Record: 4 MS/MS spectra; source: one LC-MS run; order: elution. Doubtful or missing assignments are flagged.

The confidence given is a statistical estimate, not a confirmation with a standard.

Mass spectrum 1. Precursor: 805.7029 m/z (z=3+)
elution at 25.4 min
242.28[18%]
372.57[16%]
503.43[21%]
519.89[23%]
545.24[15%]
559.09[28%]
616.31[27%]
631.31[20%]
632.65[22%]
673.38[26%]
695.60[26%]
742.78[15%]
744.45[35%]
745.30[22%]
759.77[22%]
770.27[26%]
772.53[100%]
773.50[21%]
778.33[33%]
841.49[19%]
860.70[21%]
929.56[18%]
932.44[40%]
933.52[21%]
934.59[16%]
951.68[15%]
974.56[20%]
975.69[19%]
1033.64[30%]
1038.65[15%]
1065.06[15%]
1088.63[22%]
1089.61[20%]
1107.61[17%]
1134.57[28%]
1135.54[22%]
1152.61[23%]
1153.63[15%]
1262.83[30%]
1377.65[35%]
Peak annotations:
951.68: y7
1038.65: y8
519.89: y8++
1153.63: y9
742.78: y12++
616.31: b5
673.38: b6
772.53: b7
932.44: b8
1033.64: b9
1134.57: b10
1377.65: b12
744.45: a7
773.50: b7 13C
Suggested sequence: C[Carbamidomethyl]LRGEGVC[Carbamidomethyl]TTQN[Deamidated]SQQC[Carbamidomethyl]M[Oxidation]LKK, about even, 50%; C[Carbamidomethyl]LRGEGVC[Carbamidomethyl]TTQNSQQC[Carbamidomethyl]M[Oxidation]LKK at M+1, less likely, 25%; C[Carbamidomethyl]LRGEGVC[Carbamidomethyl]TTQ[Deamidated]NSQQC[Carbamidomethyl]M[Oxidation]LKK, less likely, 20%
From protein: Acrosomal vesicle protein 1 (ACRV1, D3K5J6); Taxon: Sus scrofa

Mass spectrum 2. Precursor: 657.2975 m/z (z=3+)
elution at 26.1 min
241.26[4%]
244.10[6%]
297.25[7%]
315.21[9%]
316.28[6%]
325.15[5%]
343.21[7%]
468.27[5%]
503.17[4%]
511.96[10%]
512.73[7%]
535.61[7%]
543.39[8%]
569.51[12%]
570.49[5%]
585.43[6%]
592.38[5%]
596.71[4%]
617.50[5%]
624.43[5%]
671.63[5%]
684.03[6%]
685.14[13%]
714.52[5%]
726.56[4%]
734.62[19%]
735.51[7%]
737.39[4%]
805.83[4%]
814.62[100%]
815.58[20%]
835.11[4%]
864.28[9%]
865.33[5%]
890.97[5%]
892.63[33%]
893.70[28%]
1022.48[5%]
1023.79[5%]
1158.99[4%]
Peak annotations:
468.27: y7++
1022.48: y8
511.96: y8++
569.51: y9++
684.03: y11++
734.62: y12++
814.62: y13++
543.39: y13+++
864.28: y14++
892.63: y15++
244.10: b3
343.21: b4
503.17: b5
624.43: y10-H2O++
325.15: b4-H2O
315.21: a4
Suggested sequence: GEGVC[Carbamidomethyl]TTQN[Deamidated]SQQC[Carbamidomethyl]MLKK, more likely than not, 80%; GEGVC[Carbamidomethyl]TTQ[Deamidated]NSQQC[Carbamidomethyl]MLKK, less likely, 5%
The peaks do not settle the modification site.
From protein: Acrosomal vesicle protein 1 (ACRV1, D3K5J6); Taxon: Sus scrofa

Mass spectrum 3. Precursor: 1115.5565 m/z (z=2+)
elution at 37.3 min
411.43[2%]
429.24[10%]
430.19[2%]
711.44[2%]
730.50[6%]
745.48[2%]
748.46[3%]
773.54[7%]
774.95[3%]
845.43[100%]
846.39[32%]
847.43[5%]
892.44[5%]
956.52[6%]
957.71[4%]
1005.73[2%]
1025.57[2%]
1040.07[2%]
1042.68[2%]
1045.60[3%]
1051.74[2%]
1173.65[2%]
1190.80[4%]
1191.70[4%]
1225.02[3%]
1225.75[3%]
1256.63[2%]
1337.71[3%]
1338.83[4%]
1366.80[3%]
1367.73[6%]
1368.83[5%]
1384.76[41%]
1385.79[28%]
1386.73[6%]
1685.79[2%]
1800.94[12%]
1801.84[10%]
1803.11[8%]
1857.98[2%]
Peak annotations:
429.24: y4
745.48: y7
892.44: y8
1005.73: y9
1190.80: y11
1384.76: y13
730.50: b7
845.43: b8
1337.71: b13
1685.79: b16
1800.94: b17
1857.98: b18
1173.65: y11-NH3
1366.80: y13-H2O
1367.73: y13-NH3
430.19: y4 13C
846.39: b8 13C
1191.70: y11 13C
1368.83: y13-NH3 13C
1385.79: y13 13C
1801.84: b17 13C
Suggested sequence: SC[Carbamidomethyl]GGVLRDPPGKIFNSDGPQK at M+1, highly likely, 90%
Intensity explained: 80%

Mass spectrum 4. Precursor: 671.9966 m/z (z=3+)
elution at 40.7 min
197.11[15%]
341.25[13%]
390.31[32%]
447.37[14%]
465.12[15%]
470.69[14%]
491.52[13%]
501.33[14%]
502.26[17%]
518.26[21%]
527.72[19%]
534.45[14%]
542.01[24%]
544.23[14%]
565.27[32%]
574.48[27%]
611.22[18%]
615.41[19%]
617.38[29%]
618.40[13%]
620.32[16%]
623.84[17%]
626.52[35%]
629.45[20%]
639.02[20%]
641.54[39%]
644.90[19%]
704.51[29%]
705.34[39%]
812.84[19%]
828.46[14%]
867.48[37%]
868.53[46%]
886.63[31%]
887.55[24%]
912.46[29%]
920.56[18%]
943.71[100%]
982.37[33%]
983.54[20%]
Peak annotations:
390.31: y3
518.26: y4
704.51: y5
867.48: y6
982.37: y7
565.27: y8++
886.63: y14++
943.71: y15++
629.45: y15+++
341.25: b3
828.46: b7
574.48: b10++
812.84: b13++
501.33: y4-NH3
983.54: y7 13C
Suggested sequence: KIVKETEGM[Oxidation]N[Deamidated]YWQGWK, highly likely, 90%; KIVKETEGM[Oxidation]NYWQ[Deamidated]GWK, less likely, 5%
The peaks do not settle the modification site.
Intensity explained: 45%

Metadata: Source species: Sus scrofa domesticus. Conditions of this sample: strain: Pietrain; material: ejaculated spermatozoa; health: mature fertile; fraction: gel band 17; extract: SDS extraction, SDS-PAGE in-gel tryptic digest. The proteins underwent trypsin digestion. The instrument in this experiment was LTQ Orbitrap Velos; ions were fragmented by CID. Fragment masses are of low resolution, good to about 0.5 m/z.